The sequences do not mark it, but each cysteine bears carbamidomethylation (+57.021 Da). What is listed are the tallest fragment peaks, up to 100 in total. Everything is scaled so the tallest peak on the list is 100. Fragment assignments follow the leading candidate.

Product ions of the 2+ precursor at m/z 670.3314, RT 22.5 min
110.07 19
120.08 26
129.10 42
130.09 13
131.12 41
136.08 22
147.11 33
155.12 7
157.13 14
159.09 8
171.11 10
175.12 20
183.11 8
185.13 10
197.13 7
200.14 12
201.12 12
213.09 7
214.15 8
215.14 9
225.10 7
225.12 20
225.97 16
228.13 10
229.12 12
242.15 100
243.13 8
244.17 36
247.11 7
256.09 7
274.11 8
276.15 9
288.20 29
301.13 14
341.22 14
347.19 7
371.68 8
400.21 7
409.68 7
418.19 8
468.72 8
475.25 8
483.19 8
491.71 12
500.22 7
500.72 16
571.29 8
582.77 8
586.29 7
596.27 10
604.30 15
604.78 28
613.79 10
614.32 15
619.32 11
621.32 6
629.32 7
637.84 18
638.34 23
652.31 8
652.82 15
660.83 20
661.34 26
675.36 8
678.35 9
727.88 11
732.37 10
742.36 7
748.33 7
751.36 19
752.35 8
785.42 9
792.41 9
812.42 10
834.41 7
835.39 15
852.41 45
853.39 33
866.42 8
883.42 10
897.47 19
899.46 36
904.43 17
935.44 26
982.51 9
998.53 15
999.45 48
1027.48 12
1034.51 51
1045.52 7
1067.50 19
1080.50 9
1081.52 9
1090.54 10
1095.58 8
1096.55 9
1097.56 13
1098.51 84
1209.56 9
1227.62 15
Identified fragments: 147.11 is y1 +K | 276.15 is y2 +E | 347.19 is y3 +A | 475.25 is y4 +Q | 604.30 is y5 +E | 751.36 is y6 +F | 852.41 is y7 +T | 999.45 is y8 +M(+15.99) | 500.22 is y8 2+ | 1098.51 is y9 +V | 613.79 is y10 2+ +Q | 242.15 is b2 +IQ | 341.22 is b3 +V | 129.10 is y1-H2O | 130.09 is y1-NH3 | 586.29 is y5-H2O | 834.41 is y7-H2O | 835.39 is y7-NH3 | 418.19 is y7-NH3 2+ | 935.44 is y8-CH4SO | 491.71 is y8-NH3 2+ | 1034.51 is y9-CH4SO | 1080.50 is y9-H2O | 1209.56 is y10-NH3 | 604.78 is y10-H2O 2+ | 225.12 is b2-NH3 | 571.29 is b5-H2O | 214.15 is a2 | 661.34 is precursor-H2O 2+ | 120.08 is imm F
Match: IQVM(+15.99)TFEQAEK (prob. 99%)
PTMs: oxidation on M4
Monoisotopic mass: 1338.6490 Da
Precursor error: -0.5 ppm
Intensity explained: 44%
Bonds covered: 10 of 10
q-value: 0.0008
Peptide ends: one end was not made by the enzyme

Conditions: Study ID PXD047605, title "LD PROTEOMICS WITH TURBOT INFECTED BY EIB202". Organism(s): Scophthalmus maximus. Sample details: material: liver lipid droplets; time: 48 hours post-injection; treatment: PBS injection (control). Enzymatic digestion was performed using trypsin. Acquisition details: instrument Q Exactive HF, fragmentation HCD.